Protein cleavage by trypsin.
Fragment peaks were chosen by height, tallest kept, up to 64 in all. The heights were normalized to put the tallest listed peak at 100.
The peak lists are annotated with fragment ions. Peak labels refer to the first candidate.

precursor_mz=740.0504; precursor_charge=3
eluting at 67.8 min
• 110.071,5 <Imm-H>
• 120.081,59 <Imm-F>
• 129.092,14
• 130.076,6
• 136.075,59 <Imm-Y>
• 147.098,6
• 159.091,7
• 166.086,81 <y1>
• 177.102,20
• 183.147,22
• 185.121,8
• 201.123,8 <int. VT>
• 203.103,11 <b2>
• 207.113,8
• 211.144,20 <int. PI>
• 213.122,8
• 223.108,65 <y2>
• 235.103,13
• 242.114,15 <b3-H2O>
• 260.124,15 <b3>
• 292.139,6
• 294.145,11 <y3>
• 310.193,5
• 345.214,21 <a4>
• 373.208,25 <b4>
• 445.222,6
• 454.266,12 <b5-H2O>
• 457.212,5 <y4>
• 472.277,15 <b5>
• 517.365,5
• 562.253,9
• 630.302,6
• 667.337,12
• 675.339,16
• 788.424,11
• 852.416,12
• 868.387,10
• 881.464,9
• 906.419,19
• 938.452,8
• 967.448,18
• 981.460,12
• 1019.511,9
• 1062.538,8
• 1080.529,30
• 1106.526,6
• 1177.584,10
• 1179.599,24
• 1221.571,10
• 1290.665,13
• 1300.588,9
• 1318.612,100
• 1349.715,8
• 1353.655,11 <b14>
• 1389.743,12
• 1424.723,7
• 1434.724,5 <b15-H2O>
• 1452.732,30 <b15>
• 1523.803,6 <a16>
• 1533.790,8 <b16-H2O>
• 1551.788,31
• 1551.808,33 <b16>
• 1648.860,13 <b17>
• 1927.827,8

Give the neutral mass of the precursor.
Evaluating 3 × (m/z − 1.00728) gives 2217.129 Da.

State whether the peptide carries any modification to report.
No modifications to list.

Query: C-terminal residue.
F (phenylalanine).

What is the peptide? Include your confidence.
TTGIVLDSGDGVTHVVPIYAGF, high

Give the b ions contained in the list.
b2, b3, b4, b5, b14, b15, b16 and b17.